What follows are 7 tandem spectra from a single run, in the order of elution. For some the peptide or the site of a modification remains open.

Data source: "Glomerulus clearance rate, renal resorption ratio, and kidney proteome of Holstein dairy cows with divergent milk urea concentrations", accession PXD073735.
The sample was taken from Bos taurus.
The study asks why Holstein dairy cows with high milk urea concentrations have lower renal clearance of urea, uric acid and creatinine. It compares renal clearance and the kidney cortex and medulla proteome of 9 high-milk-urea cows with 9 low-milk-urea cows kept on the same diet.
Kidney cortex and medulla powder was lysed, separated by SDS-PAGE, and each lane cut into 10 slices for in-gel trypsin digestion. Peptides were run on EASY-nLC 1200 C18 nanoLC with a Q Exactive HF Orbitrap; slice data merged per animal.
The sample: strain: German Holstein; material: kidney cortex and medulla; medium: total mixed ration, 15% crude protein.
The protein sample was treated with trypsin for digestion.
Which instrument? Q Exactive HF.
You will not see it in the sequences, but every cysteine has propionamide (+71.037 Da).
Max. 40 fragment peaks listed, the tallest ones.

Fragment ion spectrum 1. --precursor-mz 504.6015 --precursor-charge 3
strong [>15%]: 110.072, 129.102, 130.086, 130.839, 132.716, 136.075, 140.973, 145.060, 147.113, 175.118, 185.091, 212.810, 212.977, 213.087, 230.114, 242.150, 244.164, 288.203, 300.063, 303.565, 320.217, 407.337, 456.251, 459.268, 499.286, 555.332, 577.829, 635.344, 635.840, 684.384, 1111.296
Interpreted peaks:
m/z 147.113: y1
m/z 244.164: y2
m/z 499.286: y5
m/z 577.829: y12^2+
m/z 635.344: y13^2+
m/z 456.251: y14^3+
m/z 145.060: b2
m/z 129.102: y1-H2O
m/z 130.086: y1-NH3
m/z 242.150: int(AGL)
m/z 635.840: y13^2+ iso1
Putative peptide: GSPDAGLQTGKPSAPK isolated at M+1 - 0.90
Elemental formula: C64H107N19O23
Theoretical neutral mass: 1509.7787 Da
Taxon: Bos taurus

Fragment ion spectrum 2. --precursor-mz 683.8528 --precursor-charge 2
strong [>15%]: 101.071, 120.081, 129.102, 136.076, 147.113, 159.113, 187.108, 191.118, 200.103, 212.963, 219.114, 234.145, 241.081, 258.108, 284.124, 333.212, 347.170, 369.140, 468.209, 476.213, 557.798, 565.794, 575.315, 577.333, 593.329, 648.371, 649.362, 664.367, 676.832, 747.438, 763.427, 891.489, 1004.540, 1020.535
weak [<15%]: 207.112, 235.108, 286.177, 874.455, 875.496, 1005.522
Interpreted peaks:
m/z 147.113: y1
m/z 234.145: y2
m/z 333.212: y3
m/z 593.329: y5
m/z 664.367: y6
m/z 763.427: y7
m/z 891.489: y8
m/z 1020.535: y9
m/z 219.114: b2
m/z 347.170: b3
m/z 476.213: b4
m/z 129.102: y1-H2O
m/z 575.315: y5-H2O
m/z 874.455: y8-NH3
m/z 565.794: y10-H2O^2+
m/z 191.118: a2
m/z 159.113: int(VS-CO)
m/z 187.108: int(VS)
m/z 200.103: int(AQ)
m/z 258.108: int(QE)
m/z 101.071: Imm-Q
m/z 120.081: Imm-F
Putative peptide: FAQEQVAP[+15.9949]FVSK - 0.70

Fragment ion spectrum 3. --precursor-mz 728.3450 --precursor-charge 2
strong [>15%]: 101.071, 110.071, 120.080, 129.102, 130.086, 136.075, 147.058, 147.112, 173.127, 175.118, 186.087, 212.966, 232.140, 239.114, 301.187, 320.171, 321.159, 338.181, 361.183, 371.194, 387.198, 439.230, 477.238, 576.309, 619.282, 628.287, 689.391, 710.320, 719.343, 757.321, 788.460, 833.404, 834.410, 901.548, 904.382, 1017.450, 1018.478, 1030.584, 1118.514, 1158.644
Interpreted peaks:
m/z 147.112: y1
m/z 321.159: y2
m/z 757.321: y6
m/z 904.382: y7
m/z 1017.450: y8
m/z 1118.514: y9
m/z 628.287: y10^2+
m/z 338.181: b3
m/z 439.230: b4
m/z 129.102: y1-H2O
m/z 130.086: y1-NH3
m/z 619.282: y10-H2O^2+
m/z 320.171: b3-H2O
m/z 173.127: a2
m/z 719.343: precursor-H2O^2+
m/z 239.114: int(HT)
m/z 110.071: Imm-H
m/z 120.080: Imm-F
Putative peptide: SLHTLFGDELCK + a sodium ion in place of a proton (+21.982 Da) (site open) - 0.90
Taxon: Bos taurus

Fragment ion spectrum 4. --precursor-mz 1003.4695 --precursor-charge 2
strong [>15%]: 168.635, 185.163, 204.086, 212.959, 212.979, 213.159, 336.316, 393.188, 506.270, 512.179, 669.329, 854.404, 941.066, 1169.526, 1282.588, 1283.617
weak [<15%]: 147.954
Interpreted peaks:
m/z 393.188: y2
m/z 506.270: y3
m/z 669.329: y4
m/z 854.404: y6
m/z 1169.526: y9
m/z 1282.588: y10
m/z 213.159: b2
m/z 185.163: a2
m/z 512.179: int(YSNM[+15.9949])
Putative peptide: VLYSNM[+15.9949]LGEENAYLW[+31.9898]R - 0.40

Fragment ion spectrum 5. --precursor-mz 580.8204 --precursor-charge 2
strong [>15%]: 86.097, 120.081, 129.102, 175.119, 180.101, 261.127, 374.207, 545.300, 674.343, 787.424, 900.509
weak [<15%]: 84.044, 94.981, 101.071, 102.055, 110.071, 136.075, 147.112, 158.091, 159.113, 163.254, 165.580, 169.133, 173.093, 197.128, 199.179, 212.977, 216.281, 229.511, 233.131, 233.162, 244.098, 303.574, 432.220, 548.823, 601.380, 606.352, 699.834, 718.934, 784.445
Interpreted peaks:
m/z 175.119: y1
m/z 432.220: y3
m/z 545.300: y4
m/z 674.343: y5
m/z 787.424: y6
m/z 900.509: y7
m/z 261.127: b2
m/z 374.207: b3
m/z 158.091: y1-NH3
m/z 197.128: b2-CH4SO
m/z 233.131: a2
m/z 84.044: Imm-E-H2O
m/z 86.097: Imm-L/I
m/z 102.055: Imm-E
Putative peptide: LM[+15.9949]LLELE[+14.0157]NR - 0.85
Elemental formula: C50H89N13O16S
Theoretical neutral mass: 1159.6271 Da
Taxon: Bos taurus

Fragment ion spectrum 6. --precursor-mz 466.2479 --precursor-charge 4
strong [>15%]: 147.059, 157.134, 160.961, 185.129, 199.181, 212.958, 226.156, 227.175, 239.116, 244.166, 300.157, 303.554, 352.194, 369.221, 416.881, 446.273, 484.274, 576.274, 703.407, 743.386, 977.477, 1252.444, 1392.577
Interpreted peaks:
m/z 244.166: y2
m/z 743.386: y6
m/z 977.477: y8
m/z 576.274: y9^2+
m/z 227.175: b2
m/z 226.156: y2-H2O
m/z 199.181: a2
m/z 300.157: int(LAD)
Putative peptide: LILADALCYAHTFNPK isolated at M+1 - 0.90
Elemental formula: C86H133N21O23S
Theoretical neutral mass: 1859.9604 Da
Taxon: Bos taurus

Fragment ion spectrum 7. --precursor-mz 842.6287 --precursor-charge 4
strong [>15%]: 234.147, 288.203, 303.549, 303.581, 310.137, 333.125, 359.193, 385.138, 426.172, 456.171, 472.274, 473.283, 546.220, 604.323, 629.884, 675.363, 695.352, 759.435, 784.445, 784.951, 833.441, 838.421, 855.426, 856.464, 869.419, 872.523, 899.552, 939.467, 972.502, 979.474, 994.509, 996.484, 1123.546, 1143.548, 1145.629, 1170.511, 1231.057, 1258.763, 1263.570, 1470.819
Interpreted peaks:
m/z 288.203: y2
m/z 473.283: y4
m/z 604.323: y5
m/z 675.363: y6
m/z 838.421: y7
m/z 939.467: y8
m/z 996.484: y9
m/z 1143.548: y10
m/z 979.474: y9-NH3
m/z 385.138: b4-H2O
m/z 456.171: b5-H2O
m/z 333.125: int(M[+15.9949]NA)
Putative peptide: EDSAALYDAIM[+15.9949]NAGQEEGIDNFGTYAMNALR isolated at M+1 - 0.85
Elemental formula: C142H216N38O53S2
Theoretical neutral mass: 3365.4816 Da
Taxon: Bos taurus